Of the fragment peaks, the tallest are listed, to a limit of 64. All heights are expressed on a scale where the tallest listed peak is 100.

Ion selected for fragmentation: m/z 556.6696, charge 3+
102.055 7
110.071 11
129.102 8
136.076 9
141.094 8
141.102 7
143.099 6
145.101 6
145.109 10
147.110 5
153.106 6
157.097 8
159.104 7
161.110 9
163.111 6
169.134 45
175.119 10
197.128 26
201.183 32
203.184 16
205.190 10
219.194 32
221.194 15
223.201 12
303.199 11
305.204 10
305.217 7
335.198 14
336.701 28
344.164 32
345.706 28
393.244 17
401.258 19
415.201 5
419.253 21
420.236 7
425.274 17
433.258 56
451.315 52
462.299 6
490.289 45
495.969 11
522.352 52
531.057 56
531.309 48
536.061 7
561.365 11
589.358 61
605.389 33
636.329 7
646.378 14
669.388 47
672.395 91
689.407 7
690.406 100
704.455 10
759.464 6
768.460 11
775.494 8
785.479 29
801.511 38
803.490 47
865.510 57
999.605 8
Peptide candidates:
1. [+304.2054]-NAVTIPVM[+15.9949]AK[+304.2054] (99%)
Molecular formula: C60[13C]14H130N18[15N]2O20S
Error: -1.9 ppm
Explained intensity: 65%
Observed mass: 1666.987 Da
Order taken from the database: none
Matched peaks:
102.055 7 ?
110.071 11 ?
129.102 8 ?
136.076 9 ?
141.094 8 ?
141.102 7 ?
143.099 6 ?
145.101 6 ?
145.109 10 ?
147.110 5 ?
153.106 6 ?
157.097 8 ?
159.104 7 ?
161.110 9 ?
163.111 6 ?
169.134 45 internal-PV-CO
175.119 10 ?
197.128 26 internal-PV
201.183 32 ?
203.184 16 ?
205.190 10 ?
219.194 32 ?
221.194 15 ?
223.201 12 ?
303.199 11 y3-CH4SO++
305.204 10 ?
305.217 7 ?
335.198 14 y3++
336.701 28 ?
344.164 32 internal-PVM[+15.9949]
345.706 28 ?
393.244 17 ?
401.258 19 y5-CH4SO++
415.201 5 internal-PVM[+15.9949]A
419.253 21 b1
420.236 7 ?
425.274 17 ?
433.258 56 y5++
451.315 52 y1
462.299 6 a2
490.289 45 b2
495.969 11 ?
522.352 52 y2
531.057 56 ?
531.309 48 ?
536.061 7 ?
561.365 11 a3
589.358 61 b3
605.389 33 y3-CH4SO
636.329 7 ?
646.378 14 ?
669.388 47 y3
672.395 91 b4-H2O
689.407 7 ?
690.406 100 b4
704.455 10 y4-CH4SO
759.464 6 ?
768.460 11 y4
775.494 8 a5
785.479 29 b5-H2O
801.511 38 y5-CH4SO
803.490 47 b5
865.510 57 y5
999.605 8 b7

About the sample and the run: Species of origin: Phaeodactylum tricornutum. The sample: material: cells; fraction: fraction 2. Run on LTQ Orbitrap Velos.